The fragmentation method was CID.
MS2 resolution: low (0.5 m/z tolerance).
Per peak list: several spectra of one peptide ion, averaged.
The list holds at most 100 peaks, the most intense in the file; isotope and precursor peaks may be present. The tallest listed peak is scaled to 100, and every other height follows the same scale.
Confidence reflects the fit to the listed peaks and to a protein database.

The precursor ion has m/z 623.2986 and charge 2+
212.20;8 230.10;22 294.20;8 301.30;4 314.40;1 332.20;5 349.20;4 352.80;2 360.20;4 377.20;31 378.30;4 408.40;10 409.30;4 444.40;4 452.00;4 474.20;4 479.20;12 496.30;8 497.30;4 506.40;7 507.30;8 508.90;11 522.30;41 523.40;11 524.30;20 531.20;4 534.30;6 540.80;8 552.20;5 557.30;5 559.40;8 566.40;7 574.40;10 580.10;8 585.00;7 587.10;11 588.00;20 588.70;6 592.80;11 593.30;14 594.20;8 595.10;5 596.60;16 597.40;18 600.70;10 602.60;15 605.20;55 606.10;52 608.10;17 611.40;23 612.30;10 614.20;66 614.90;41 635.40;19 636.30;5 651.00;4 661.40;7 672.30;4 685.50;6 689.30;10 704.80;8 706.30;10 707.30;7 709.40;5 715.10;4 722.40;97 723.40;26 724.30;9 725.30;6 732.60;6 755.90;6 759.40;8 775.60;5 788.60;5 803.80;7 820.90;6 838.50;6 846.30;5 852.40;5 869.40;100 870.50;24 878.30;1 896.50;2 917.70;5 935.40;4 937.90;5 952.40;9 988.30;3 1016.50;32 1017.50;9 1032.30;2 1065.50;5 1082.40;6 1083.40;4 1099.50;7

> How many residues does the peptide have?
It contains 10 residues.

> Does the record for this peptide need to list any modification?
Nope.

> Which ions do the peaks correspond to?
294.20,y2 +FK
408.40,y3 +N
522.30,y4 +N
635.40,y5 +L
722.40,y6 +S
869.40,y7 +F
1016.50,y8 +F
508.90,y8++
230.10,b2 +DN
377.20,b3 +F
524.30,b4 +F
611.40,b5 +S
838.50,b7 +LN
952.40,b8 +N
1099.50,b9 +F
360.20,b3-NH3
507.30,b4-NH3
593.30,b5-H2O
706.30,b6-H2O
935.40,b8-NH3
1082.40,b9-NH3
349.20,a3
496.30,a4
614.20,parent-H2O++
378.30,b3 iso1
523.40,y4 iso1
612.30,b5 iso1
636.30,y5 iso1
723.40,y6 iso1
870.50,y7 iso1
1017.50,y8 iso1
1083.40,b9-NH3 iso1

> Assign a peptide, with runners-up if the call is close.
DNFFSLNNFK
Assignment confidence: 99%

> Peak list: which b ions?
b2, b3, b4, b5, b7, b8 and b9.

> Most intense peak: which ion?
The ion y7 gives the peak at m/z 869.40; it corresponds to the last 7 residues (FSLNNFK), charge 1+.

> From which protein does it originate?
Pre-mRNA-splicing factor cwf11 (cwf11, O94508), residues 475 to 484.